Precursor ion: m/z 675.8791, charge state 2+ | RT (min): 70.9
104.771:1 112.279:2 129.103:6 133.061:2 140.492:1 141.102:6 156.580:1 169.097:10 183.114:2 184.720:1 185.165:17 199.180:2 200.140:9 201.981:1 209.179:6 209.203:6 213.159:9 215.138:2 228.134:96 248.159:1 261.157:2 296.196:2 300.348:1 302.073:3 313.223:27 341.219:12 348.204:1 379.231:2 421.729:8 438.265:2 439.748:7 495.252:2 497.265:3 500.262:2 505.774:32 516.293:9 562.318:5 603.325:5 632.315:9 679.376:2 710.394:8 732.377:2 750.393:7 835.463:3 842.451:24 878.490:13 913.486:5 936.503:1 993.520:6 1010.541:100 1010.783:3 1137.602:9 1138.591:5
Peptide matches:
1. GGLIPAPIHSFKN (prob. 99%)
Modifications: none | Molecular formula: C63H99N17O16 | Error: -1.4 ppm | Bond coverage: 8 of 12 | Protein match: UPF0210 protein BSQ49_00315 (BSQ49_00315, A0A3Q8CKZ9) | Position in protein: 435-447 | Neutral mass: 1349.744 Da
Peak labels:
y1	133.06
PA-28 internal	141.10
PA internal	169.10
a3	200.14
b3	228.13
y2	261.16
a4	313.22
b4	341.22
PIH internal	348.20
IPAP internal	379.23
y7^2	421.73
y4	495.25
y9-17^2	497.27
HSFK internal	500.26
y9^2	505.77
PAPIH internal	516.29
y10^2	562.32
PAPIHS internal	603.33
y5	632.32
PIHSFK internal	710.39
y7	842.45
y8	913.49
y9-17	993.52
y9	1010.54

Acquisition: The sample: organism: Liquorilactobacillus hordei; strain: TMW 1.1822; material: whole culture cells; treatment: none (single culture); time: 10 hour; medium: water kefir medium. The digest was prepared with trypsin. MS instrument: Q Exactive HF | fragmentation: HCD.